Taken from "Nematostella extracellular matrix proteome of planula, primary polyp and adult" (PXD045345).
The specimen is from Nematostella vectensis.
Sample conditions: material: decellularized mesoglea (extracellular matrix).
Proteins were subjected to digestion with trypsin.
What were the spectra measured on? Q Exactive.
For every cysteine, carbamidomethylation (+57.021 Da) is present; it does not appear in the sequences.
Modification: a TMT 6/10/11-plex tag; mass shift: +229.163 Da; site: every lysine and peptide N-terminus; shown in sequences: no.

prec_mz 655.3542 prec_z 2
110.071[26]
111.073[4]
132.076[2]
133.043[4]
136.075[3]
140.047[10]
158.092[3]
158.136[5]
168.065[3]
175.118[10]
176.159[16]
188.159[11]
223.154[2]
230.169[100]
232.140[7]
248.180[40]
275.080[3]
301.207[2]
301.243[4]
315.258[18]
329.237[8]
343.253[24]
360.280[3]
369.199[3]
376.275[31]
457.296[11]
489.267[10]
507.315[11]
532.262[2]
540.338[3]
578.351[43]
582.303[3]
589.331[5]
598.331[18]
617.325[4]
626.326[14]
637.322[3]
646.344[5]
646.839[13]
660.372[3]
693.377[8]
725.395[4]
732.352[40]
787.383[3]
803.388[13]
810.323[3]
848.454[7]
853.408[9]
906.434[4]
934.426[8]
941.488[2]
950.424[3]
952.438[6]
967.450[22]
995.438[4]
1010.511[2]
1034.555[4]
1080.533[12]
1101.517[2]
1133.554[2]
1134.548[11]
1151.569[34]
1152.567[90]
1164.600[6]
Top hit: LNCDAMK (prob. 0.99)
Modified residues: only the fixed ones
Elemental formula: C49[13C]8H98N12[15N]2O16S2
Mass error: +0.2 ppm
Cleavages seen: 6 of 6
Source protein: Uncharacterized protein (NEMVEDRAFT_v1g91061, A7RRW9)
Protein positions: 247-253
Precursor neutral mass: 1308.694 Da
Order not fixed by the main ion series: none
Peak identities: y1 376.28, y2 507.32, y3 578.35, y4 693.38, y5 853.41, y6 967.45, b1 343.25, b2 457.30, b3 617.33, b4 732.35, b5 803.39, b6 934.43, y6-NH3 950.42, a1 315.26, a3 589.33, a6 906.43, parent-H2O 2+ 646.34, parent-NH3 2+ 646.84, immonium C(cam) 133.04, cleaved tag 230.17